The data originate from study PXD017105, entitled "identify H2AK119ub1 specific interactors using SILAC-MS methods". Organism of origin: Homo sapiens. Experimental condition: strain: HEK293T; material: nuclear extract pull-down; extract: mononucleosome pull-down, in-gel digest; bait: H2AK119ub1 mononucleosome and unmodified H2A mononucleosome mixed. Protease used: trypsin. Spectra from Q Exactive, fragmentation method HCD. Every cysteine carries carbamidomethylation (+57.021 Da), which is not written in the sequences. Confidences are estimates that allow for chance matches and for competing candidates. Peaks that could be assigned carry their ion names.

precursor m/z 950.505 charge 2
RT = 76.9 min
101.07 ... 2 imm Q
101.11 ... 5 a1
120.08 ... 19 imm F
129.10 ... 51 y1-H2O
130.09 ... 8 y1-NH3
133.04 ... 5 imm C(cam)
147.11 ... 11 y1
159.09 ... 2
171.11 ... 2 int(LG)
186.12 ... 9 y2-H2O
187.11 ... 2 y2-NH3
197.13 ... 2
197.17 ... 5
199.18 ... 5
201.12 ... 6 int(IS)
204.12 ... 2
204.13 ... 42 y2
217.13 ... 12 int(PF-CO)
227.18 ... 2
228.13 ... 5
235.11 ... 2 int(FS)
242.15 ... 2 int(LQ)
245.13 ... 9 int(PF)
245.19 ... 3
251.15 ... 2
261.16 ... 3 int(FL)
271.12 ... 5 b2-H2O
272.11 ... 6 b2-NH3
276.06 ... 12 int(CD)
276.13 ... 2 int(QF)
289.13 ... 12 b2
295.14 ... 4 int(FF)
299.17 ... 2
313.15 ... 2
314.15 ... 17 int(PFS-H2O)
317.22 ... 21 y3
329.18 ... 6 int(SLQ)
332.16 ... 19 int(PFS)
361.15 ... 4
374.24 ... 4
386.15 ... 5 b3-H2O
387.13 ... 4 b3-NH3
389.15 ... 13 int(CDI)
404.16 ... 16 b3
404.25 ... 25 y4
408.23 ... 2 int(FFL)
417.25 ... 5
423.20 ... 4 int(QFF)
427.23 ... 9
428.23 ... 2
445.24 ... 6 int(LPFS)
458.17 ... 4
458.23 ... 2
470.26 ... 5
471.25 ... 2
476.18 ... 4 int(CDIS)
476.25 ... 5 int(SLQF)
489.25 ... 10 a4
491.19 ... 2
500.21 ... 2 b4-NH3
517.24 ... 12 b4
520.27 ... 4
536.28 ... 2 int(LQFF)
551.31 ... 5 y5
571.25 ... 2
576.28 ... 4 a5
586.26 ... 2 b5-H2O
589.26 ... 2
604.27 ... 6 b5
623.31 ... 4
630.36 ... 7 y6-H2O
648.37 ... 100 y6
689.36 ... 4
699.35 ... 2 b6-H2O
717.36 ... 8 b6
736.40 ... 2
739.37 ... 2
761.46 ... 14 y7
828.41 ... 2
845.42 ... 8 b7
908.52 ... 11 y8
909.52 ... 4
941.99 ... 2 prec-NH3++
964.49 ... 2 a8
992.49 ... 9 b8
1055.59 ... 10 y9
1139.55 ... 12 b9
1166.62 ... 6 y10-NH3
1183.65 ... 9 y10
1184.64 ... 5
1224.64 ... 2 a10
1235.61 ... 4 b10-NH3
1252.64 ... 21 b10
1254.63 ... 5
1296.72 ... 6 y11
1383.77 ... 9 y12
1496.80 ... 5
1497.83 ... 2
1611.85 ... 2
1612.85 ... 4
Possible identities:
* KCDISLQFFLPFSLGK: 99%
PTMs: only the fixed ones; Molecular formula: C90H138N20O23S; Calculated mass: 1898.9964 Da; Matched intensity: 85%; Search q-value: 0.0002; Species: Homo sapiens; Order not fixed by the main ion series: K1-C2